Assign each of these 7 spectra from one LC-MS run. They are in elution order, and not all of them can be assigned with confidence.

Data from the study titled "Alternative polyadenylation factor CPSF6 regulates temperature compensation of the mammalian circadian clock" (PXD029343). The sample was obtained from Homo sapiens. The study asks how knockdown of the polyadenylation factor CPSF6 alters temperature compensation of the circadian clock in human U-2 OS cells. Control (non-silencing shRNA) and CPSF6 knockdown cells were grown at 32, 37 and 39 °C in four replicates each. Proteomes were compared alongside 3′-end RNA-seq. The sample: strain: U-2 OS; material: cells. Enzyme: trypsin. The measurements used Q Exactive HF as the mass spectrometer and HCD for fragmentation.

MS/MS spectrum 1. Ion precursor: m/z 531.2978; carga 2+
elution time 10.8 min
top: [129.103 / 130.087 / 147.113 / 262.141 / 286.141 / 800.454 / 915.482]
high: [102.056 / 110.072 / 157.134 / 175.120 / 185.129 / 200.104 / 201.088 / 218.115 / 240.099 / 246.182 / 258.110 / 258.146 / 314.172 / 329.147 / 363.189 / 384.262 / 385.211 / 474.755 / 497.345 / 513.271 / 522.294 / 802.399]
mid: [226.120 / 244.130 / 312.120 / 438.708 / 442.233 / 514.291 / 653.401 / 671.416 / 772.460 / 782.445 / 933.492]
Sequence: LGGK[Dimethyl]LSSEDK (confidence 0.85); else something else (confidence 0.15)
Theoretical neutral mass: 1060.5764 Da
Taxon: Homo sapiens
Explained peaks:
y1	147.113
y2	262.141
y9++	474.755
b4	384.262
b5	497.345
b7	671.416
b8	800.454
b9	915.482
y1-H2O	129.103
y1-NH3	130.087
y2-H2O	244.130
b7-H2O	653.401
b8-H2O	782.445
a8	772.460
precursor-H2O++	522.294
imm E	102.056

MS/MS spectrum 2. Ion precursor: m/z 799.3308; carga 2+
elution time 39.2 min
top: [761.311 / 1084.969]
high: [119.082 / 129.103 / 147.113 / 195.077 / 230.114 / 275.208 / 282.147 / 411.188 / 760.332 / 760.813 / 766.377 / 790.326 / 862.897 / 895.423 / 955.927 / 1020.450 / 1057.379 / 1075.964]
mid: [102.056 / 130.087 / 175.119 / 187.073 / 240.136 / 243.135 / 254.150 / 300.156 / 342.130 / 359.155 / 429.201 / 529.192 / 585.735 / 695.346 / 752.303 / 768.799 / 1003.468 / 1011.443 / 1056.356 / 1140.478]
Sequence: EGLELPEDEEEKK with an iron(III) ion in place of three protons (+52.911 Da); the site is not settled (confidence 0.90)
Explained peaks:
y1	147.113
y2	275.208
y8	1056.356
b2	187.073
b3	300.156
b4	429.201
y1-H2O	129.103
y1-NH3	130.087
y6-NH3	760.332
b3-H2O	282.147
b4-H2O	411.188
a1	102.056
precursor-H2O++	790.326

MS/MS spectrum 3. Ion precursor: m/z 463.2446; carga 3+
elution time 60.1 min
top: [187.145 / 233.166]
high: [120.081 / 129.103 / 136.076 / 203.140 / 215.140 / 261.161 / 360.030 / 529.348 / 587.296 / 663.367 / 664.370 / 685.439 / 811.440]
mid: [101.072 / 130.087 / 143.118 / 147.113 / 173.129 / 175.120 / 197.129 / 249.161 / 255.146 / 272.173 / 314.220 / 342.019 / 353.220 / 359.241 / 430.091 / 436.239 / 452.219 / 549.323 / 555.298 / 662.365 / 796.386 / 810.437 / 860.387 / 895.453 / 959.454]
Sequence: TLTIVDTGIGM[Oxidation]TK and a sodium ion in place of a proton (+21.982 Da), position not fixed by the fragments (confidence 0.20); else TLTLVDTGIGM[Oxidation]TK with a sodium ion in place of a proton (+21.982 Da) (unlocalised) (confidence 0.20); else something else (confidence 0.60)
Explained peaks (first sequence):
y1	147.113
y4	452.219
y8	860.387
y9	959.454
y11++	587.296
b2	215.140
y1-H2O	129.103
y1-NH3	130.087
y8-CH4SO	796.386
y9-CH4SO	895.453
y11-CH4SO++	555.298
b2-H2O	197.129
a2	187.145

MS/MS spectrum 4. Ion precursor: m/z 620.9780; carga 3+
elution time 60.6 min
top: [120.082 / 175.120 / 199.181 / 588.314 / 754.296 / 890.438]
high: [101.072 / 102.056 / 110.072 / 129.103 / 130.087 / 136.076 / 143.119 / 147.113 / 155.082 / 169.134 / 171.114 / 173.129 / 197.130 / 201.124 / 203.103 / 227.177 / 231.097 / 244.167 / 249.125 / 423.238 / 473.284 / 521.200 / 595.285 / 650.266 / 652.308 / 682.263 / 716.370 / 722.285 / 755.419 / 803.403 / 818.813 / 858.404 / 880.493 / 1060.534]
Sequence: TENPVIM[Oxidation]GLSSQN[Deamidated]GQLR (confidence 0.98)
Theoretical neutral mass: 1859.9047 Da
Taxon: Homo sapiens
Explained peaks:
y1	175.120
y4	473.284
y5	588.314
y6	716.370
y7	803.403
y8	890.438
y10	1060.534
b2	231.097
b8	858.404
y11-H2O++	595.285
a2	203.103
imm Q	101.072
imm E	102.056

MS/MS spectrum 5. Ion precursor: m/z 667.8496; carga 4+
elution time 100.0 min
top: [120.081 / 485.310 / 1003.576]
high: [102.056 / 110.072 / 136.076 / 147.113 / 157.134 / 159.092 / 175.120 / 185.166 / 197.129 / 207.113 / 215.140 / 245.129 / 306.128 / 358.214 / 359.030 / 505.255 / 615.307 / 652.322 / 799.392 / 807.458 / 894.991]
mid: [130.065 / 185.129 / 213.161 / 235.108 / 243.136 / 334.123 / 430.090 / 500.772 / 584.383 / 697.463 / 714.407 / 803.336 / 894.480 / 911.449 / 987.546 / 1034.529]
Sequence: ELFSPLHALNFGIGGDGTQHVLW[Trp->Kynurenin]R (confidence 0.35); else something else (confidence 0.65)
Explained peaks:
y1	175.120
y5	714.407
y8++	500.772
y11++	615.307
b2	243.136
a1	102.056
a2	215.140
imm H	110.072
imm F	120.081
imm W	159.092

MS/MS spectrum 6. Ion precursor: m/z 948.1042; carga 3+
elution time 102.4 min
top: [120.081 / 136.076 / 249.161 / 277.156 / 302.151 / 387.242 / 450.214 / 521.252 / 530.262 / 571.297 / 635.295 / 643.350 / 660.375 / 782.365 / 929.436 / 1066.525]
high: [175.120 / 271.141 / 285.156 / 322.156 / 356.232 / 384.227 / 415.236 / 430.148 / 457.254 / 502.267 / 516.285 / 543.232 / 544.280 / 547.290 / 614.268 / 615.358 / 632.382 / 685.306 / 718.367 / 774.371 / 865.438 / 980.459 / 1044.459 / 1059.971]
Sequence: LYVGNIPFGITEEAM[Dioxidation]MDFFNAQM[Oxidation]R (confidence 0.20); else LYVGNIPFGITEEAMM[Dioxidation]DFFNAQM[Oxidation]R (confidence 0.20); else something else (confidence 0.60)
Explained peaks (first sequence):
y1	175.120
y2	322.156
y3	450.214
y4	521.252
y5	635.295
y6	782.365
y7	929.436
y8	1044.459
b2	277.156
b5	547.290
b6	660.375
y4-CH4SO	457.254
y5-CH4SO	571.297
y6-CH4SO	718.367
y7-CH4SO	865.438
y8-CH4SO	980.459
b4-H2O	415.236
b5-NH3	530.262
b6-NH3	643.350
a2	249.161
a6	632.382
internal VGN	271.141
internal GNI	285.156
internal PFG	302.151
internal VGNI	384.227
internal PFGIT	516.285
imm F	120.081
imm Y	136.076

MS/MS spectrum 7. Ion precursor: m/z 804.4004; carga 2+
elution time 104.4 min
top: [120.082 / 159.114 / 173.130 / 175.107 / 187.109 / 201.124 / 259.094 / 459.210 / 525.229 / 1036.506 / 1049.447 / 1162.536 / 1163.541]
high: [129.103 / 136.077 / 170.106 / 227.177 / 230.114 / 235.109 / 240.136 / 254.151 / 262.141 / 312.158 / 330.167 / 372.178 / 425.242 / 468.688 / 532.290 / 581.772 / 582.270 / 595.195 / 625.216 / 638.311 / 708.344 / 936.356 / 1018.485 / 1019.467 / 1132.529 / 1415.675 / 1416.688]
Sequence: SLEELPVDIILASVG and an iron(III) ion in place of three protons (+52.911 Da), position not fixed by the fragments (confidence 0.90)
Taxon: Homo sapiens
Explained peaks:
y2	175.107
y3	262.141
b2	201.124
b3	330.167
b4	459.210
b8	936.356
b9	1049.447
y10-H2O	1018.485
b3-H2O	312.158
b13-H2O	1415.675
a2	173.130
internal LEE	372.178
b13-H2O isotope	1416.688